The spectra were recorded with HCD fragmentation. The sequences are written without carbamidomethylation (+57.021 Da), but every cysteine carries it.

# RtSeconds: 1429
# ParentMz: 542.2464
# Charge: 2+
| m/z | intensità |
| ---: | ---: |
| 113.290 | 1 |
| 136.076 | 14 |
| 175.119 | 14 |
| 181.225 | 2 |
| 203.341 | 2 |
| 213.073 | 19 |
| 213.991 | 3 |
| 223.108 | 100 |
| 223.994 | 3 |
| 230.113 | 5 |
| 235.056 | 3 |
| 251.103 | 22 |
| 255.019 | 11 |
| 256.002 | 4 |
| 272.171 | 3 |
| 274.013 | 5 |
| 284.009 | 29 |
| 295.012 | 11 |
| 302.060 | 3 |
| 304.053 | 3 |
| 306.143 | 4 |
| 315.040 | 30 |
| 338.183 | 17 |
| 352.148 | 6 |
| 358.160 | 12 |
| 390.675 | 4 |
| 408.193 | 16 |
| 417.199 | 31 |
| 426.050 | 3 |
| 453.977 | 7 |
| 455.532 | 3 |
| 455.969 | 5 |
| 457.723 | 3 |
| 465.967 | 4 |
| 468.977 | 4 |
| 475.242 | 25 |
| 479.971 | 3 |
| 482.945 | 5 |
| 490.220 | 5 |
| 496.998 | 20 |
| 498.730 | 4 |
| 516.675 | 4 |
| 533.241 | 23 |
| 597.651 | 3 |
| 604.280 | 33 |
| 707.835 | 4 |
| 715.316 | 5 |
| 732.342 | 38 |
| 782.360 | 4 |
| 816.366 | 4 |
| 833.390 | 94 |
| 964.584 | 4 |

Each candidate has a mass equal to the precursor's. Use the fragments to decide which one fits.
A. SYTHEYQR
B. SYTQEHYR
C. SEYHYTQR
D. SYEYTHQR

The answer is B.

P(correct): 0.99
Ion assignments: imm(Y) 136.076, y(1) 175.119, a(2) 223.108, TQ internal 230.113, b(2) 251.103, y(2) 338.183, b(3) 352.148, y(5)-NH3(2+) 358.160, y(6)-H2O(2+) 408.193, y(6)(2+) 417.199, y(3) 475.242, y(7)-NH3(2+) 490.220, y(7)(2+) 498.730, precursor-H2O(2+) 533.241, y(4) 604.280, y(5)-NH3 715.316, y(5) 732.342, y(6)-NH3 816.366, y(6) 833.390